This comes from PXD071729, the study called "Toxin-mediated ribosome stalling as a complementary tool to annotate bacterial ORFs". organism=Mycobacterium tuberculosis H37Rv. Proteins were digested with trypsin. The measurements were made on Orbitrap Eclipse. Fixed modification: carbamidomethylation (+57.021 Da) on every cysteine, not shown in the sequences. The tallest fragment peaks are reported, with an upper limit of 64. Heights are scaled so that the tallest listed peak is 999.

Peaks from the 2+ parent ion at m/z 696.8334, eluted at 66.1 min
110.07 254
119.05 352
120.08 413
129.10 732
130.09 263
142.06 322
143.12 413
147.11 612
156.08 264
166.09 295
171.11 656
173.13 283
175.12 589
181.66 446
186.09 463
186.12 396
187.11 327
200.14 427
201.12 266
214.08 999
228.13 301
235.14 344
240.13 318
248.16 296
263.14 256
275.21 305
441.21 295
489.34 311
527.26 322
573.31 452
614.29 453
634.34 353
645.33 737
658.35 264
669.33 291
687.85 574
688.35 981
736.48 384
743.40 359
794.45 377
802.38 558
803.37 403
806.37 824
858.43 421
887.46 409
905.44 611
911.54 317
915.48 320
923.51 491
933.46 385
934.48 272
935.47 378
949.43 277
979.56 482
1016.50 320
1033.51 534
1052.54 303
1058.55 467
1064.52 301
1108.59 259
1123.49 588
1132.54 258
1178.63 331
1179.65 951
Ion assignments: 156.08 is y1, 527.26 is y5, 614.29 is y6, 949.43 is y9, 1123.49 is y11, 171.11 is b2, 573.31 is b6-H2O, 143.12 is a2, 110.07 is imm. H, 120.08 is imm. F
Peptide matches:
  VAVSSFGMSGTNVH: 0.85
  anything else: 0.15
Modifications: none; Chemical formula: C59H93N17O20S; Intensity explained: 15%; Bond coverage: 6 of 13; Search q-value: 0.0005; Protein: Probable multifunctional mycocerosic acid synthase membrane-associated Mas (mas, I6Y231); Protein positions: 410-423; Measured neutral mass: 1391.652 Da; Stretches of unproven order: V1-A2, F6-M8, G10-V13